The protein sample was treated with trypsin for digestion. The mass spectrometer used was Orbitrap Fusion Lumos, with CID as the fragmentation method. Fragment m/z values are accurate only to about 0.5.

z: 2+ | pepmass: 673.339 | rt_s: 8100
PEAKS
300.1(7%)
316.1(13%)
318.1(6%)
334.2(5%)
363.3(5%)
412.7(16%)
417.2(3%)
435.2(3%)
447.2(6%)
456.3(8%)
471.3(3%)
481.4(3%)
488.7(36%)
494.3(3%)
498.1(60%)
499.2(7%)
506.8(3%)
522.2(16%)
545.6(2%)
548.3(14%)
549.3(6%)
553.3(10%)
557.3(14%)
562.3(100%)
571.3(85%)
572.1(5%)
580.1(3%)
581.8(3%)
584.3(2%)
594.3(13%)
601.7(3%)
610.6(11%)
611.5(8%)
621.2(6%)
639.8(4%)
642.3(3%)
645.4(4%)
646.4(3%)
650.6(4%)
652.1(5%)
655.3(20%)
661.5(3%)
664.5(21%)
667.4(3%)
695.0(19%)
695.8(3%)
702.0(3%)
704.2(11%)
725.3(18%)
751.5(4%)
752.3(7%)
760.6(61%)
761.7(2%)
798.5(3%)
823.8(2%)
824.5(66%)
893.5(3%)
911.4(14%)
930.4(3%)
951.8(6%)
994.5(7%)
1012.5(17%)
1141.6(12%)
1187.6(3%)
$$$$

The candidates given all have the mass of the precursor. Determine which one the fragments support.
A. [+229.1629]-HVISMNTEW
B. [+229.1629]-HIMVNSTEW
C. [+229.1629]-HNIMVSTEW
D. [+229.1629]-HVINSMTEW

C, peptide [+229.1629]-HNIMVSTEW. b and y ions matched to peaks: 9 for A, 12 for B, 17 for C and 8 for D.

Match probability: 99%
Peaks accounted for:
y(2)-H2O 316.1
y(2) 334.2
b(5)++ 412.7
y(3)-H2O 417.2
y(3) 435.2
b(6)++ 456.3
b(2) 481.4
y(4) 522.2
b(8)-H2O++ 562.3
b(8)++ 571.3
b(3) 594.3
y(5) 621.2
p-H2O++ 664.5
b(4) 725.3
y(6) 752.3
b(5) 824.5
b(6)-H2O 893.5
b(6) 911.4
b(7)-H2O 994.5
b(7) 1012.5
b(8) 1141.6